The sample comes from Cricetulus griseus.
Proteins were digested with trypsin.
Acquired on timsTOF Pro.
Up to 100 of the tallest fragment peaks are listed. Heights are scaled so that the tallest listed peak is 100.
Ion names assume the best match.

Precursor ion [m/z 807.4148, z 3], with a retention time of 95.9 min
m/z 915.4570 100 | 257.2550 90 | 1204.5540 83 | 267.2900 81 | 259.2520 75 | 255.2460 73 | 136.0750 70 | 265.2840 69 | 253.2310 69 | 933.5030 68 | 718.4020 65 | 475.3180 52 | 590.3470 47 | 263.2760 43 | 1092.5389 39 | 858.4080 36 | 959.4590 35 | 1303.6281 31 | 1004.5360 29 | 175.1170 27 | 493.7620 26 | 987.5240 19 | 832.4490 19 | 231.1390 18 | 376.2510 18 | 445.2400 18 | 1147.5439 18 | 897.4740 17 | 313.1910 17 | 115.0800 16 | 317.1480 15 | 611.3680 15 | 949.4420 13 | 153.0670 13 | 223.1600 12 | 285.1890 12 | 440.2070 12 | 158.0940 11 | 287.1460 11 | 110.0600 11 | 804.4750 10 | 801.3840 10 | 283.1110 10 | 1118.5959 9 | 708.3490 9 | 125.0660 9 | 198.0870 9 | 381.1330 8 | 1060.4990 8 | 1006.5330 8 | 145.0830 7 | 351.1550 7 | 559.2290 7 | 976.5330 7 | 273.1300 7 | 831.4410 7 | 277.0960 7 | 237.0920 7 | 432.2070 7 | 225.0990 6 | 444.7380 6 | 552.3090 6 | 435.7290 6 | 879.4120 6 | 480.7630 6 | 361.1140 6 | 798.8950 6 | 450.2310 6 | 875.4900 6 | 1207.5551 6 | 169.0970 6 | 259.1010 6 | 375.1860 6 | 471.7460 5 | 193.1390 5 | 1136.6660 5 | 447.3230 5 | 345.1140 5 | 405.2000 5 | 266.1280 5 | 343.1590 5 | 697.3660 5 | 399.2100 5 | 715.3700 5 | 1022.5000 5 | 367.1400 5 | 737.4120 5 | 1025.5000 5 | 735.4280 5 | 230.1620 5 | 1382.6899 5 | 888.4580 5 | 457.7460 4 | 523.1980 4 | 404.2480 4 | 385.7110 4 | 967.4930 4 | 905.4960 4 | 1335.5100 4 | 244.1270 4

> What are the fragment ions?
175.1170 (y1); 801.3840 (y6); 858.4080 (y7); 959.4590 (y8); 1060.4990 (y9); 1147.5439 (y10); 1204.5540 (y11); 1303.6281 (y12); 376.2510 (b1); 475.3180 (b2); 590.3470 (b3); 718.4020 (b4); 832.4490 (b5); 933.5030 (b6); 1004.5360 (b7); 158.0940 (y1-NH3); 987.5240 (b7-NH3); 447.3230 (a2); 905.4960 (a6); 976.5330 (a7); 244.1270 (internal-VGS); 259.1010 (internal-GSN); 343.1590 (internal-VDQ); 136.0750 (immonium Y)

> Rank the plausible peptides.
(tmtpro)-AVDQNTAIVGSTTGSNYYVR
Assignment confidence: 0.99

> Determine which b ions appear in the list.
b1, b2, b3, b4, b5, b6 and b7.